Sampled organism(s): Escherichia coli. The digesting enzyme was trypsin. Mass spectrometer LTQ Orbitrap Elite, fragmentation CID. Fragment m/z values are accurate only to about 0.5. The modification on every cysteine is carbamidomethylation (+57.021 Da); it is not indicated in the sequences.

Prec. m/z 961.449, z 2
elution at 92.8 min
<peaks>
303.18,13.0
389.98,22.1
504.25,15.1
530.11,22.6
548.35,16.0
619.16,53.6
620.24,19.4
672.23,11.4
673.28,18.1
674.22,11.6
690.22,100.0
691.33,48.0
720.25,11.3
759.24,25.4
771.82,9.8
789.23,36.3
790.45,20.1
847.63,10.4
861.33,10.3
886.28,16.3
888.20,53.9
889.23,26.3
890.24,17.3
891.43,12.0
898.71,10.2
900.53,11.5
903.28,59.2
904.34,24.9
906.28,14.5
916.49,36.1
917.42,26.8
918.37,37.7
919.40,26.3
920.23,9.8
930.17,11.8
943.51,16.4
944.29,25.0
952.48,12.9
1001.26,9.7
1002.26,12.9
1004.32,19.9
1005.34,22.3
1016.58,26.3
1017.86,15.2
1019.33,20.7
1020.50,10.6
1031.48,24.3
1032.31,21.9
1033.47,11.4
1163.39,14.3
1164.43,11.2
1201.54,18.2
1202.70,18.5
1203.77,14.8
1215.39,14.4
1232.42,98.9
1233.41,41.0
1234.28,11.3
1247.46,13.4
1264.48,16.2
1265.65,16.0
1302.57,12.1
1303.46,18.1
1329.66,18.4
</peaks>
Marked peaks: y(3) 303.18; y(4) 389.98; y(5) 504.25; b(4) 530.11; y(6) 619.16; y(6) M+1 620.24; y(7)-H2O 672.23; y(7) 690.22; y(7) M+1 691.33; b(6) 759.24; y(8) 789.23; y(9)-NH3 886.28; b(7)-H2O 888.20; y(9) 903.28; y(9) M+1 904.34; b(7) 906.28; prec-H2O(2+) 952.48; b(8)-H2O 1001.26; b(8)-NH3 1002.26; b(8) 1019.33; b(8) M+1 1020.50; y(11) 1163.39; y(11) M+1 1164.43; b(10)-NH3 1215.39; b(10) 1232.42; b(10) M+1 1233.41; y(12)-NH3 1247.46; y(12) 1264.48; y(12) M+1 1265.65; b(11) 1303.46
Likeliest peptide: (+27.99)-MIQEQTM(+15.99)LNVADNSGAR
Probability: 0.80
Not ruled out: another sequence or form (0.20)
Neutral mass: 1920.883 Da